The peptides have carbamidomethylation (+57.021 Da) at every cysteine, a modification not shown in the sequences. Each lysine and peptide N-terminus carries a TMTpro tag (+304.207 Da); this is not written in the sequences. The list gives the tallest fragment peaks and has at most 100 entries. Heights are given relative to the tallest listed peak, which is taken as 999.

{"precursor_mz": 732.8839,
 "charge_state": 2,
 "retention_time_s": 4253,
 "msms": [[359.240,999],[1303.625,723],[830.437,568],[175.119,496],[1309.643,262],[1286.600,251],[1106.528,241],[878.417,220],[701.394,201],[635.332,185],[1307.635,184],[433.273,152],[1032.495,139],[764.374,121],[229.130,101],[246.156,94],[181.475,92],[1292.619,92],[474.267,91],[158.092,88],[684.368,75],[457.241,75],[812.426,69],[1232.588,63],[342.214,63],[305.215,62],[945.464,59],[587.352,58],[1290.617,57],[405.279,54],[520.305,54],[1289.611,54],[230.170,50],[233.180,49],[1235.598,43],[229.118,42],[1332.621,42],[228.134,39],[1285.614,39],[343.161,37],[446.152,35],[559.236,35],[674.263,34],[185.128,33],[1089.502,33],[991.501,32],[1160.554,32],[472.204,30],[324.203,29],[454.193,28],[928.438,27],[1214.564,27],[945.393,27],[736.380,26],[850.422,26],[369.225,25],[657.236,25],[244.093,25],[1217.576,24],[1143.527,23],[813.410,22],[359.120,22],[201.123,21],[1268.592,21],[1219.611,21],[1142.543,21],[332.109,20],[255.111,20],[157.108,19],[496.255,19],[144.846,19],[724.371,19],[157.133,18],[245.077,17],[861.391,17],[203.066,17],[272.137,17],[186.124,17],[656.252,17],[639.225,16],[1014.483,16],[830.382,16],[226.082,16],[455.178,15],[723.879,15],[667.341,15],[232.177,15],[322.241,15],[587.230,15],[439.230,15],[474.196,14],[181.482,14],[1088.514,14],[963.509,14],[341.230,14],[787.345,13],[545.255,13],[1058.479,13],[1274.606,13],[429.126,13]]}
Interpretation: QSDENLDLAR, 0.99
Modified residues: only the fixed ones; Chemical formula: C54[13C]7H102N16[15N]2O23; Calculated monoisotopic mass: 1463.7541 Da; Matched intensity: 65%; Bonds covered: 9 of 9; Measured neutral mass: 1463.753 Da; Residues the ladder does not order: none
Peak assignments:
  359.240 y3
  830.437 y7
  175.119 y1
  1106.528 b7
  878.417 b5
  701.394 y6
  635.332 b3
  433.273 b1
  1032.495 y9
  764.374 b4
  229.130 y2-NH3
  246.156 y2
  474.267 y4
  158.092 y1-NH3
  684.368 y6-NH3
  457.241 y4-NH3
  812.426 y7-H2O
  342.214 y3-NH3
  305.215 whole tag
  945.464 y8
  587.352 y5
  405.279 a1
  520.305 b2
  229.118 int LD
  228.134 int NL
  343.161 int NLD
  446.152 int SDEN
  185.128 int LA
  1089.502 b7-NH3
  991.501 b6
  472.204 int DENL
  928.438 y8-NH3
  736.380 a4
  850.422 a5
  244.093 int EN
  813.410 y7-NH3
  359.120 int DEN
  201.123 int LD-CO
  1219.611 b8
  332.109 int SDE
  157.108 y1-H2O
  724.371 prec-NH3^2
  157.133 int LA-CO
  245.077 int DE
  861.391 b5-NH3
  203.066 int SD
  1014.483 y9-H2O
  226.082 int EN-H2O
  723.879 prec-H2O^2
  1088.514 b7-H2O
  963.509 a6
  341.230 y3-H2O

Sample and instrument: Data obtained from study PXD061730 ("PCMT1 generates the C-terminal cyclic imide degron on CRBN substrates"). Species listed for the study: Homo sapiens and Mus musculus. Recorded for this sample: run type: fraction series; material: hippocampus; tmt channels: wild type and Crbn knockout mice (4 each); fraction: 4. Cleaved with trypsin. Tandem mass spectra were obtained on Orbitrap Eclipse by means of HCD fragmentation.